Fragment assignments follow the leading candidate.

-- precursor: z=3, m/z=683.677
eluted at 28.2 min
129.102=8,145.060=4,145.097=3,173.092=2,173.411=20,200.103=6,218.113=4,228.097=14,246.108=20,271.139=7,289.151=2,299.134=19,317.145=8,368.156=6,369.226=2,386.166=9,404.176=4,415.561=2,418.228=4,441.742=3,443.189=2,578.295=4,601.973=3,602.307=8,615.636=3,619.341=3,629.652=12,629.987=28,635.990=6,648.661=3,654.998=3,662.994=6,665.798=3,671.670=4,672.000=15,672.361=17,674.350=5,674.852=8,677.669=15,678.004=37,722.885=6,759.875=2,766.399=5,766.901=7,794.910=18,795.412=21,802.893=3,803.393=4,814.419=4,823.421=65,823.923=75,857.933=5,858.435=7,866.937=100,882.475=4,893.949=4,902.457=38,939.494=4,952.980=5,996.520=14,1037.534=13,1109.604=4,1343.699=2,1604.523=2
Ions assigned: 866.94 -> y19^2+; 823.92 -> y18^2+ M+1; 823.42 -> y18^2+; 902.46 -> y20^2+; 678.00 -> prec-NH3^3+; 795.41 -> y17^2+ M+1; 246.11 -> b3; 299.13 -> b4-H2O; 794.91 -> y17^2+; 672.36 -> y14^2+; 677.67 -> prec-H2O^3+; 996.52 -> y11; 228.10 -> b3-H2O; 386.17 -> b5-H2O; 129.10 -> y1-H2O; 317.15 -> b4; 858.44 -> y19-H2O^2+ M+1; 766.90 -> y16^2+ M+1; 722.89 -> y15^2+; 766.40 -> y16^2+; 857.93 -> y19-H2O^2+; 952.98 -> y21^2+; 882.48 -> y9; 145.06 -> b2; 1109.60 -> y12; 893.95 -> y20-NH3^2+; 404.18 -> b5; 939.49 -> y10; 218.11 -> a3; 418.23 -> y4; 814.42 -> y18-H2O^2+; 601.97 -> y20^3+; 145.10 -> internal TA-CO; 441.74 -> y9^2+; 173.09 -> internal TA; 443.19 -> b6-H2O; 289.15 -> a4
Call: SGTASGGSTPHLGGPGPGRPSSK, probability 99%
Modified residues: none; Theoretical neutral mass: 2048.0035 Da; Explained intensity: 76%; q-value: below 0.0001; Protein: B-cell lymphoma/leukemia 11B (BCL11B, Q9C0K0); Protein positions: 768-790; Species: Homo sapiens

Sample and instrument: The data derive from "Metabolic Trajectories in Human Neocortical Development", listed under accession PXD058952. The specimen is from Homo sapiens. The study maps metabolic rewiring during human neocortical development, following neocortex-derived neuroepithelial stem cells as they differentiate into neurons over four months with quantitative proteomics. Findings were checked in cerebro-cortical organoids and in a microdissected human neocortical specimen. Protein cleavage by trypsin. The mass spectrometer used was Orbitrap Fusion, with HCD as the fragmentation method.